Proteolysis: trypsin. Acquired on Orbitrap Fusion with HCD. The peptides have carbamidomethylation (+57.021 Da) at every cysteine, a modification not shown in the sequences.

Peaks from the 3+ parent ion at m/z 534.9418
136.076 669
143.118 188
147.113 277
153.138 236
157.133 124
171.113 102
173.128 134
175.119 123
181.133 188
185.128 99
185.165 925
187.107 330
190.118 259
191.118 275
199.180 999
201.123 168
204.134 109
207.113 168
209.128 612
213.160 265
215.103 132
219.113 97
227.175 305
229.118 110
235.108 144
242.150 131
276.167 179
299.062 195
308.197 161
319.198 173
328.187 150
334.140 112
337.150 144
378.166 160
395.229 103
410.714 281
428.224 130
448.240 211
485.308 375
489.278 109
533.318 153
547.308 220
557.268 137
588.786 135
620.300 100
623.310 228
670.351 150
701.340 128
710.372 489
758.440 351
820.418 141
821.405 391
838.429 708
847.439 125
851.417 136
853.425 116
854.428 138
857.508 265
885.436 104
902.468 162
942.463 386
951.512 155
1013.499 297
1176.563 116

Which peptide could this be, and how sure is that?
VIDVYAGSQIESGHK
Confidence in the match: 98%
Alternative assignments: none close

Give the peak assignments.
  185.165 a(2)
  136.076 imm. Y
  942.463 y(9)
  1013.499 y(10)
  147.113 y(1)
  213.160 b(2)
  378.166 internal DVY
  670.351 y(6)
  328.187 b(3)
  557.268 y(5)
  588.786 y(11)^2
  428.224 y(4)
  1176.563 y(11)
  885.436 y(8)

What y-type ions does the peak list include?
y1, y4, y5, y6, y8, y9, y10 and y11.

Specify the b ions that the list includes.
b2 and b3.